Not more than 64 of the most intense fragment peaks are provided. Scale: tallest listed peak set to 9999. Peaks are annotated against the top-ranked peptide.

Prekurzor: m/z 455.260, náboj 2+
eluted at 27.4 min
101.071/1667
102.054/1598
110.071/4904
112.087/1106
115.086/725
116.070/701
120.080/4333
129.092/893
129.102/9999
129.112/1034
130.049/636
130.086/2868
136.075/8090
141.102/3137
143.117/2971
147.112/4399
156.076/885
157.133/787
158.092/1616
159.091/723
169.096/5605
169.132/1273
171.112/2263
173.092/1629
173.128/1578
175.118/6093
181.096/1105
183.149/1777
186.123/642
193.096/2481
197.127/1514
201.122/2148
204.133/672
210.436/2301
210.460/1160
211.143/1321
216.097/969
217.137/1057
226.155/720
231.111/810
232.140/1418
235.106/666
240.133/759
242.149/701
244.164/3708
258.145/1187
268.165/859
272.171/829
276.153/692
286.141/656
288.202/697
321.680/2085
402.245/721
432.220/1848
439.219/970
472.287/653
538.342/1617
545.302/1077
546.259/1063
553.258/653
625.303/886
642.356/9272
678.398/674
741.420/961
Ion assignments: 175.118 = y(1) +R | 232.140 = y(2) +G | 432.220 = y(4) +AE | 545.302 = y(5) +L | 642.356 = y(6) +P | 321.680 = y(6)²⁺ | 741.420 = y(7) +V | 169.096 = b(2) +AP | 268.165 = b(3) +V | 158.092 = y(1)-NH3 | 141.102 = a(2) | 102.054 = imm E | 112.087 = imm R-NH3 | 129.112 = imm R
Candidate: APVPLAEGR [99%]
Monoisotopic mass: 908.5080 Da; Intensity explained: 30%; Bond coverage: 6 of 8; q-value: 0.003; Measured neutral mass: 908.505 Da; Residues the ladder does not order: A1-P2, A6-E7

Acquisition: The sample was digested using trypsin. Spectrometer: Q Exactive HF-X.